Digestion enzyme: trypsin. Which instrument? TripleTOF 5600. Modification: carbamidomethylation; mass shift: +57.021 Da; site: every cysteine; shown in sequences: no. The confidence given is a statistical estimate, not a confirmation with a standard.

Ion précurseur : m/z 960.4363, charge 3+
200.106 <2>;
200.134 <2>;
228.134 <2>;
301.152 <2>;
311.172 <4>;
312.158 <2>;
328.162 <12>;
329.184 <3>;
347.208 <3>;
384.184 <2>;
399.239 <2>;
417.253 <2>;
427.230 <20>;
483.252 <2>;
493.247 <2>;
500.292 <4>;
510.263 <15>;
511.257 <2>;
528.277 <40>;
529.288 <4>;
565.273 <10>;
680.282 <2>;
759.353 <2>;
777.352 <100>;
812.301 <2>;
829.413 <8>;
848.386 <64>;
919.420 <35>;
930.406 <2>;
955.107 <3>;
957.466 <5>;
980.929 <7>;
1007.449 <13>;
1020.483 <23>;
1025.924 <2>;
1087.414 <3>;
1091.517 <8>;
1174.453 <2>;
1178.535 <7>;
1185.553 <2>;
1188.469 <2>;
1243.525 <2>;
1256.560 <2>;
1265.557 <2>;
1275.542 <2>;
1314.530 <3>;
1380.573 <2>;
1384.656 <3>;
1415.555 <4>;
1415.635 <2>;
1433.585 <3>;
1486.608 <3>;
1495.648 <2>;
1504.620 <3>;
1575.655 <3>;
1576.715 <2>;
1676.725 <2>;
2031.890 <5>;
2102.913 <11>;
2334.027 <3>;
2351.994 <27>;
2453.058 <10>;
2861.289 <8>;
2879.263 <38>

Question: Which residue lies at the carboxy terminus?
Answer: Residue: arginine (R).

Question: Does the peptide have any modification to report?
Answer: The answer is no.

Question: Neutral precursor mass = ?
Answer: 2878.287 Da, i.e. (m/z − 1.00728) × 3.

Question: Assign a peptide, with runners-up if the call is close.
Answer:
1. AQQVTPGFGAGGNAQDDSSATAAPDSMTAR (near certain, 99%)

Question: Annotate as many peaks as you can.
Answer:
* 777.35 = y7+
* 848.39 = y8+
* 528.28 = b5+
* 2879.26 = p+
* 919.42 = y9+
* 2351.99 = y25+
* 1020.48 = y10+
* 427.23 = b4+
* 510.26 = b5-H2O+
* 328.16 = b3+
* 2102.91 = b23+
* 565.27 = y5+
* 2453.06 = y26+
* 1091.52 = y11+
* 829.41 = b8+
* 1178.54 = y12+
* 2031.89 = b22+
* 957.47 = b10+
* 2334.03 = y25-H2O+
* 347.21 = y3+
* 1384.66 = b15+
* 1265.56 = y13+
* 1676.73 = y17-H2O+
* 228.13 = int QV
* 1025.92 = y22++
* 200.11 = b2+
* 1185.55 = b13+
* 511.26 = b5-NH3+
* 759.35 = y7-H2O+
* 1495.65 = y15+
* 1380.57 = y14+

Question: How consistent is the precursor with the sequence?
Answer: The calculated m/z comes out at 960.4335, for an error of +2.9 ppm.

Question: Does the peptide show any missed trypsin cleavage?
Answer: No site was missed.

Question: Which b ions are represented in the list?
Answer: b2, b3, b4, b5, b8, b10, b13, b15, b22 and b23.

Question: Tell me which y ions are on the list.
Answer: y3, y5, y7, y8, y9, y10, y11, y12, y13, y14, y15, y22, y25 and y26.